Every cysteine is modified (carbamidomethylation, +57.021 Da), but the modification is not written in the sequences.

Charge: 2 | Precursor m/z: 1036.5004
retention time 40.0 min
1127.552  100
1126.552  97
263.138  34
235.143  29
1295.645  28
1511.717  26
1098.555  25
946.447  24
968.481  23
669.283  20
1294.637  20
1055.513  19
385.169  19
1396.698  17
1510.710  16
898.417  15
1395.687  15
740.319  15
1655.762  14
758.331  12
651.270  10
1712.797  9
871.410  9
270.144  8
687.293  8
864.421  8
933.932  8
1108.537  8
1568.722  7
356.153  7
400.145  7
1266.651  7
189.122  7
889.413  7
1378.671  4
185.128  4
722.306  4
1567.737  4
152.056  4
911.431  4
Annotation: 189.12 -> y2, 946.45 -> y11, 263.14 -> b2, 968.48 -> b8, 1055.51 -> b9, 1126.55 -> b10, 1294.64 -> b12, 1395.69 -> b13, 1510.71 -> b14, 1567.74 -> b15, 1108.54 -> b10-H2O, 1378.67 -> b13-NH3, 898.42 -> b18-NH3++, 933.93 -> b19-NH3++, 235.14 -> a2, 1098.56 -> a10, 1266.65 -> a12, 185.13 -> int. AL, 270.14 -> int. PAT, 385.17 -> int. PATD, 1127.55 -> b10 M+1, 1295.65 -> b12 M+1, 1396.70 -> b13 M+1, 1511.72 -> b14 M+1
What it could be:
1. YVLTGRYDSAPATDGSGTALG (good, 90%)
Mods: none; Formula: C89H138N24O33; Theoretical neutral mass: 2070.9858 Da; Precursor mass error: +0.2 ppm; Explained intensity: 79%; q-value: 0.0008; From protein: Streptavidin (P22629); Protein positions: 78-98; Termini: one end was not made by the enzyme; Stretches of unproven order: Y1-V2, L3-D8, P11-A12, S16-A19, L20-G21

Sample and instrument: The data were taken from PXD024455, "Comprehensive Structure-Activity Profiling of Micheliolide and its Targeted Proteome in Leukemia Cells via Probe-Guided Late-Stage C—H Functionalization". The sample derives from Homo sapiens. enzyme=trypsin. Acquisition details: instrument Q Exactive Plus, fragmentation HCD.